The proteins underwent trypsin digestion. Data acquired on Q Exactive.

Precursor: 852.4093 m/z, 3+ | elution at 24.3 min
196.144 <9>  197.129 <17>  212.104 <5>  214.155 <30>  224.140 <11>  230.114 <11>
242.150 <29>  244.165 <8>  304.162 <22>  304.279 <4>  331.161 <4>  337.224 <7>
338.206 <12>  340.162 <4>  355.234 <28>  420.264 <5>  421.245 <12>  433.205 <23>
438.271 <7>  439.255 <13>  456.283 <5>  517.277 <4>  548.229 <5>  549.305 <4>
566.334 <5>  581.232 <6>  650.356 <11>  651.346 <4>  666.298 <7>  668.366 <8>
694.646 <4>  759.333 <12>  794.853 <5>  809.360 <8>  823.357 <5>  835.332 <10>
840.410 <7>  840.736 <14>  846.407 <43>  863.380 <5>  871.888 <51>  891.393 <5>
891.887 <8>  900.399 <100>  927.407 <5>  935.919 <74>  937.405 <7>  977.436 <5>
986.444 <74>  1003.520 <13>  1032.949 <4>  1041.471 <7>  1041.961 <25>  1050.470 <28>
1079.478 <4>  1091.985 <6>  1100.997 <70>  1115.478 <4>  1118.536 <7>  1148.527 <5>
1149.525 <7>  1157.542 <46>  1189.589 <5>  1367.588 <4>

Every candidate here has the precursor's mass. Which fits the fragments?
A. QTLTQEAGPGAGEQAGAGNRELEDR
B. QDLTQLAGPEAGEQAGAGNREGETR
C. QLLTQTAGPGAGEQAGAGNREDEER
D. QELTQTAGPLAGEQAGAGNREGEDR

QLLTQTAGPGAGEQAGAGNREDEER, candidate C. Match counts for b and y ions: 2 for A, 0 for B, 17 for C and 0 for D.

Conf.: confident
Assigned peaks: y2+ +ER at 304.16, y3+ +E at 433.21, y4+ +D at 548.23, y12++ at 666.30, y14++ +GE at 759.33, y15++ +A at 794.85, y16++ +G at 823.36, y17++ +P at 871.89, y18++ +G at 900.40, y19++ +A at 935.92, y20++ +T at 986.44, y21++ +Q at 1050.47, y22++ +T at 1101.00, y23++ +L at 1157.54, b2+ +QL at 242.15, b3+ +L at 355.23, b4+ +T at 456.28, y10-NH3+ at 1115.48, y17-NH3++ at 863.38, y18-H2O++ at 891.39, y18-NH3++ at 891.89, y19-NH3++ at 927.41, y20-H2O++ at 977.44, y21-H2O++ at 1041.47, y21-NH3++ at 1041.96, y22-H2O++ at 1091.99, y23-H2O++ at 1148.53, b2-H2O+ at 224.14, b3-H2O+ at 337.22, b3-NH3+ at 338.21, b4-H2O+ at 438.27, b4-NH3+ at 439.26, b5-H2O+ at 566.33, b6-NH3+ at 668.37, a2+ at 214.16, prec-H2O+++ at 846.41, int(GPG) at 212.10, int(TQ) at 230.11, int(TQT) at 331.16